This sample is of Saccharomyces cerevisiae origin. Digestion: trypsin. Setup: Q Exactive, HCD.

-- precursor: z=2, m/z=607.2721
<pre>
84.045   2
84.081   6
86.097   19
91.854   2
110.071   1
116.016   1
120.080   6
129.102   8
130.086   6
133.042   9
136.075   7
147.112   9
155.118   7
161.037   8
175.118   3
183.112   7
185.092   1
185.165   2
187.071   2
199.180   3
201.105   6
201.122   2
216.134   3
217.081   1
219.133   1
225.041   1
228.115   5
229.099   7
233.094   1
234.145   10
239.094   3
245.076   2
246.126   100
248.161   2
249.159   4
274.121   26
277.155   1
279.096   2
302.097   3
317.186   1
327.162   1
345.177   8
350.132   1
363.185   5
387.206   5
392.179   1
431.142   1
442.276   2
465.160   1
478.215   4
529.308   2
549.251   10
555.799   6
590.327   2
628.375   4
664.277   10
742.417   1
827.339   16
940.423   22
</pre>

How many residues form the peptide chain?
Residue count: 10.

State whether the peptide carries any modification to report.
Yes. On the peptide: carbamidomethylation on C1.

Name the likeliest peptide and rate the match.
C[Carbamidomethyl]ILYDADESK
Chance of being right: 0.99

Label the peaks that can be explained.
147.112,y1
234.145,y2
363.185,y3
478.215,y4
549.251,y5
664.277,y6
827.339,y7
940.423,y8
274.121,b2
387.206,b3
129.102,y1-H2O
130.086,y1-NH3
216.134,y2-H2O
345.177,y3-H2O
133.042,a1
246.126,a2
187.071,int(DA)
217.081,int(ES)
245.076,int(DE)
249.159,int(LY-CO)
277.155,int(LY)
279.096,int(YD)
302.097,int(DAD)
350.132,int(YDA)
392.179,int(LYD)
431.142,int(DADE)
465.160,int(YDAD)
84.045,imm. E-H2O
84.081,imm. K-NH3
86.097,imm. L/I
136.075,imm. Y